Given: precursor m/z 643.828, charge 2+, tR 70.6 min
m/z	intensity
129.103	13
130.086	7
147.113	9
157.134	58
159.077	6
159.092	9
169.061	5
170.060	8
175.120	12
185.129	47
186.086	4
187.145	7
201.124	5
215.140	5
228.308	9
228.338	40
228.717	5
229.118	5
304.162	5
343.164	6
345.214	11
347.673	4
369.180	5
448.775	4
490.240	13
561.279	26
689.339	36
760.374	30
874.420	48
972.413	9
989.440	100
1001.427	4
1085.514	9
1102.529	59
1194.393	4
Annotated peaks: a_2 at 157.134; imm(W) at 159.092; y_1 at 175.120; b_2 at 185.129; internal NA at 186.086; internal LD-CO at 201.124; internal LD at 229.118; y_2 at 304.162; internal LDN at 343.164; y_3 at 490.240; y_4 at 561.279; y_5 at 689.339; y_6 at 760.374; y_7 at 874.420; y_8-NH3 at 972.413; y_8 at 989.440; y_9 at 1102.529
Proposed peptide: ALLDNAQAWER
Estimated probability: 0.99
Mods: none
Molecular formula: C56H87N17O18
Calculated mass: 1285.6415 Da
Protein: Tfp pilus assembly protein PilE (NCTC10529_00976, A0AAX2J342)
Neutral mass: 1285.641 Da
Residues the ladder does not order: A1-L2

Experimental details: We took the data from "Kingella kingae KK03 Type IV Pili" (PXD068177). Species sampled: Kingella kingae PYKK081. Sample details: strain: KK03; genotype: wild type; material: purified type IV pili; medium: chocolate agar. Cleaved with trypsin. Recorded on Orbitrap Exploris 480.